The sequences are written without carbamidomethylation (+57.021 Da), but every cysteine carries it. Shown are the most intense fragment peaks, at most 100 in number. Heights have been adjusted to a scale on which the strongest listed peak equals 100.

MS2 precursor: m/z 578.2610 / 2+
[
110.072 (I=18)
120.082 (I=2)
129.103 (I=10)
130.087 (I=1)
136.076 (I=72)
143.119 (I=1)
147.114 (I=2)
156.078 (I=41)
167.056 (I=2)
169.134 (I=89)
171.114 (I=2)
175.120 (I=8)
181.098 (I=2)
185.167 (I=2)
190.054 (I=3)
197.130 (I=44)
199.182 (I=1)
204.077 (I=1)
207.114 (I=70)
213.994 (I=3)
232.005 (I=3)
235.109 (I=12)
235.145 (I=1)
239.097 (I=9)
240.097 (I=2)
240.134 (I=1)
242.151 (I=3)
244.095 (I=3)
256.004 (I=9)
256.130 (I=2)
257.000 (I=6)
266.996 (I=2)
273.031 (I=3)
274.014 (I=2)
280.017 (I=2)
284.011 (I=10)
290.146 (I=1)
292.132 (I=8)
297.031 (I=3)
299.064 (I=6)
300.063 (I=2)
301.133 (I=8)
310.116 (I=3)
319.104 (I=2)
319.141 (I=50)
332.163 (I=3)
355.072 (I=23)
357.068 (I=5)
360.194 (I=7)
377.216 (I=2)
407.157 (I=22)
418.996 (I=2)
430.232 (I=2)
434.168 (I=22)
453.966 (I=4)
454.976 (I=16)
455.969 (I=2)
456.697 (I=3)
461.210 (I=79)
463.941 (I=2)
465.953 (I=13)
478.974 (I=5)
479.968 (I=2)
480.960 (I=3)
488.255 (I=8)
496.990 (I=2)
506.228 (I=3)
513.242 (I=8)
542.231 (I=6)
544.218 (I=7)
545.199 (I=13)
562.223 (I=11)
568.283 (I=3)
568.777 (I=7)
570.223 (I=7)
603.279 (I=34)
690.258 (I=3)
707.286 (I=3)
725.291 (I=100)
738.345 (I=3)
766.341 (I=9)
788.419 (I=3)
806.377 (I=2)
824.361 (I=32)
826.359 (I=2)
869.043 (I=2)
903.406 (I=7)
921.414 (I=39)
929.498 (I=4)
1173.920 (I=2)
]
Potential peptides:
1) AYPVYQDYH [secure, 99%]
Precursor mass error: +3.6 ppm | Matched intensity: 77% | Protein match: COMM domain-containing protein 8 (COMMD8, Q9NX08) | Residues: 35-43 | Observed mass: 1154.507 Da | Order taken from the database: A1-Y2
Peak labels:
110.072  imm H
136.076  imm Y
156.078  y(1)+
169.134  internal PV-CO
197.130  internal PV
207.114  a(2)+
235.109  b(2)+
244.095  internal QD
292.132  internal YQ
301.133  y(2)-H2O+
319.141  y(2)+
332.163  b(3)+
360.194  internal YPV
407.157  internal YQD
434.168  y(3)+
461.210  y(7)++
488.255  internal PVYQ
506.228  internal VYQD
544.218  y(4)-H2O+
545.199  y(4)-NH3+
562.223  y(4)+
570.223  internal YQDY
603.279  internal PVYQD
707.286  y(5)-H2O+
725.291  y(5)+
766.341  internal PVYQDY
824.361  y(6)+
903.406  y(7)-H2O+
921.414  y(7)+

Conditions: Source species: Homo sapiens. Note that fragmentation was by HCD.